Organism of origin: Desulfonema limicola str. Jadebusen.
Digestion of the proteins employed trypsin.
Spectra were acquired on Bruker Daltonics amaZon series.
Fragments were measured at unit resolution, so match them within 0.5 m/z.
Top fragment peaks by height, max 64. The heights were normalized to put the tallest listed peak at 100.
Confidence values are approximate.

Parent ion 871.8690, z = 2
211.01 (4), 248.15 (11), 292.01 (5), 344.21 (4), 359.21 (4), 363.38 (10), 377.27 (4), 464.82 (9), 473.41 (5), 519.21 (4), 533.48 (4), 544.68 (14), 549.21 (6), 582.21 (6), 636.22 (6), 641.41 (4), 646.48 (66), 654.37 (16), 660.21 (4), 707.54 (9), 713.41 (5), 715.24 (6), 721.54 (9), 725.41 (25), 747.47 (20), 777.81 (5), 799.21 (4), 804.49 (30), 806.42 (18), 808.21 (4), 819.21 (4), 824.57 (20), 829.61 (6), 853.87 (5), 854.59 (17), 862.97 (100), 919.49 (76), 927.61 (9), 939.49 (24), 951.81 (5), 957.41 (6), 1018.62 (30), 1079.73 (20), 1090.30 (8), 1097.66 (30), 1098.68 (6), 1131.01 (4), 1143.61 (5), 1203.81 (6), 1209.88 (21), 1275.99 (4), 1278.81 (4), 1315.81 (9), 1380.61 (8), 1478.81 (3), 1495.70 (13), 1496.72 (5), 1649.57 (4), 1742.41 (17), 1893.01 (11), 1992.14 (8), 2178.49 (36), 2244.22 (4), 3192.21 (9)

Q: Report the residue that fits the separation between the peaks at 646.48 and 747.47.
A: A gap of 100.99 fits threonine (T), residue mass 101.05.

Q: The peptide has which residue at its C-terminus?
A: Lysine [K].

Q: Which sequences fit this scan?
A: SGC[Carbamidomethyl]YSVAVDGTPWDTK - high

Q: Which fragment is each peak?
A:
* 248.15 = y2
* 363.38 = y3
* 636.22 = b6-H2O
* 646.48 = y5
* 654.37 = b6
* 707.54 = b7-H2O
* 725.41 = b7
* 747.47 = y6
* 804.49 = y7
* 806.42 = b8-H2O
* 824.57 = b8
* 862.97 = precursor-H2O^2
* 919.49 = y8
* 939.49 = b9
* 1018.62 = y9
* 1097.66 = b11
* 1098.68 = b11 M+1
* 1380.61 = b13
* 1495.70 = b14
* 1496.72 = b14 M+1